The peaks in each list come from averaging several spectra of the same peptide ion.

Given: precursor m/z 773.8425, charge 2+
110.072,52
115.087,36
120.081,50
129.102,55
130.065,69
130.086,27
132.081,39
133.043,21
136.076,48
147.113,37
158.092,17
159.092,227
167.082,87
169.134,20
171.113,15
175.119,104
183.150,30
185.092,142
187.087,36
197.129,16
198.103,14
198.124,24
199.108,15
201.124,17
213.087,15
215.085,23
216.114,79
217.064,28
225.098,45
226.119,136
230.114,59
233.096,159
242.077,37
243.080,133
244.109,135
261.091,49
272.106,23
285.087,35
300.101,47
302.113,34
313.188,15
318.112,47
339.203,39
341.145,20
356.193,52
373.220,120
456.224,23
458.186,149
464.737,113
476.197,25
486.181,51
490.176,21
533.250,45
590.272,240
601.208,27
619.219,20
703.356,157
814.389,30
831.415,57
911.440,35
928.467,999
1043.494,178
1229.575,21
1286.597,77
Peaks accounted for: y8 = 928.467, y5 = 590.272, imm. W = 159.092, y9 = 1043.494, a2 = 233.096, y6 = 703.356, int. DP-CO = 185.092, int. PQ = 226.119, int. GW = 244.109, b2-H2O = 243.080, y3 = 373.220, y8²⁺ = 464.737, y1 = 175.119, int. GW-CO = 216.114, y11 = 1286.597, y7 = 831.415, y3-NH3 = 356.193, b4-H2O = 486.181, b2 = 261.091, b3-H2O = 300.101, b3 = 318.112, y4 = 533.250, int. PQL = 339.203, y8-NH3 = 911.440, int. WD = 302.113, y7-NH3 = 814.389, b5-H2O = 601.208, int. PQ-CO = 198.124, y8-NH3²⁺ = 456.224, imm. C(cam) = 133.043, int. MGWD = 490.176, y10 = 1229.575, int. DPQ = 341.145, b5 = 619.219, y1-NH3 = 158.092, int. DP = 213.087, int. PT = 199.108, int. LG = 171.113
Assignment: EMGWDPQLGC[+57.0215]PTR (99%)
PTMs: carbamidomethylation on C10; Formula: C65H99N19O21S2; Bonds covered: 10 of 12; Protein's organism: Escherichia coli; Order taken from the database: E1-M2, P11-T12

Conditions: Sample organism: Escherichia coli. Dissociation method: HCD.